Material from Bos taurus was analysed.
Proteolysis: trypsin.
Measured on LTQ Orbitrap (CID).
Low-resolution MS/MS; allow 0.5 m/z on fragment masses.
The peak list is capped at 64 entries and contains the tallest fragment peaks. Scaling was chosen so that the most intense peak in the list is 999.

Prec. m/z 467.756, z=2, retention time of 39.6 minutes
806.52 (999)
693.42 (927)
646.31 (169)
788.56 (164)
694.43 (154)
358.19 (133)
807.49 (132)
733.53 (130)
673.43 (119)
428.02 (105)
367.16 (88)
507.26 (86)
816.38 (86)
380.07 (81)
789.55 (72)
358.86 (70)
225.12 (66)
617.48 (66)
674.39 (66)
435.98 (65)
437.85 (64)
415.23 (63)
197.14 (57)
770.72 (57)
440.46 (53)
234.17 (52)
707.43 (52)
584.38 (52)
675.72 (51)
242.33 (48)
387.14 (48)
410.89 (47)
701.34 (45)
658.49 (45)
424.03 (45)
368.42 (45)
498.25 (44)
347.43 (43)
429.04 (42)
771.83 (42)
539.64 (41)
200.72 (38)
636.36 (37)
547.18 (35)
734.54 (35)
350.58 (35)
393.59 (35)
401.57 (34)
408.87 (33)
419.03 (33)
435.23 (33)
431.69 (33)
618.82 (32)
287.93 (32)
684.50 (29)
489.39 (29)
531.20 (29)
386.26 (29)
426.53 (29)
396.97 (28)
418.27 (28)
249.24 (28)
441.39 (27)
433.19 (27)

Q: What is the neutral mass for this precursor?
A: Neutral mass = 2 × (m/z − 1.00728) = 933.497 Da.

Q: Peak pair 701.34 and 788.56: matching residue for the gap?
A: The gap equals 87.22 and corresponds to serine (S), which has a residue mass of 87.03.

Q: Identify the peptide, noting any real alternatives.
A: KLGEC(cam)ISK
Conf.: firm, 99%

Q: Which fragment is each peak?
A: y2 (234.17), b2 (242.33), y4-H2O (489.39), y4 (507.26), y5 (636.36), a6 (673.43), b6-NH3 (684.50), y6 (693.42), y6 isotope (694.43), b6 (701.34), b7 (788.56), y7 (806.52), y7 isotope (807.49)